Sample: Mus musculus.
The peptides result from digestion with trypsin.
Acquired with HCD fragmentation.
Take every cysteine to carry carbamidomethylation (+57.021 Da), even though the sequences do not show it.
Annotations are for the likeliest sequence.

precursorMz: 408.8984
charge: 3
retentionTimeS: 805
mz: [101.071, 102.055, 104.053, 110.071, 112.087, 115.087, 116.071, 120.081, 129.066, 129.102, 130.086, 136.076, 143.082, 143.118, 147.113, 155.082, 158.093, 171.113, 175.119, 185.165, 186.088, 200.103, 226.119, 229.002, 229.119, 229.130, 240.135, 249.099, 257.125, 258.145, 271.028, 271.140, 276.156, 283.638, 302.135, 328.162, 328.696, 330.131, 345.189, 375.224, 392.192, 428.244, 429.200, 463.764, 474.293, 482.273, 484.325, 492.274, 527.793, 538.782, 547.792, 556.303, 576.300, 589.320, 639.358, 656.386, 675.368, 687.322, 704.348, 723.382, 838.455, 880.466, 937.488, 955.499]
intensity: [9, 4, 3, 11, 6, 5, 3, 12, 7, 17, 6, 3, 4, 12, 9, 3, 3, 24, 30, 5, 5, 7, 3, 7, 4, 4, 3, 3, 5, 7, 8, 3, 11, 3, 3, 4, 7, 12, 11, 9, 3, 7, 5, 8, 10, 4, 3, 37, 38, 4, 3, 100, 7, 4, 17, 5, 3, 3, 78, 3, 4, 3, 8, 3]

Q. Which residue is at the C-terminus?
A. Arginine [R].

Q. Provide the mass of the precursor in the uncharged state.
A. (m/z − 1.00728) × 3 = 1223.673 Da.

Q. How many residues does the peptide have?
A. Length: 12 residues.

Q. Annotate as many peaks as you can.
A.
- y1 +R, 175.119
- y5, 656.386
- y5++, 328.696
- y7++ +AQ, 428.244
- y8++ +A, 463.764
- y9++ +G, 492.274
- y10++ +A, 527.793
- y11++ +G, 556.303
- b2 +LG, 171.113
- y1-NH3, 158.093
- y5-NH3, 639.358
- y7-NH3, 838.455
- y11-NH3++, 547.792
- a2, 143.118
- internal AA-CO, 115.087
- internal GA, 129.066
- internal AA, 143.082
- internal GAG, 186.088
- internal AQ, 200.103
- internal QP, 226.119
- internal GAGA, 257.125
- internal AAQ, 271.140
- internal GAAQ, 328.162
- internal PLRD, 482.273
- Q immonium, 101.071
- R-NH3 immonium, 112.087

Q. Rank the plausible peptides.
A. LGAGAAQPLRDR, near certain

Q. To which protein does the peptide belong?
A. Apolipoprotein E (Apoe, P08226), residues 205 to 216.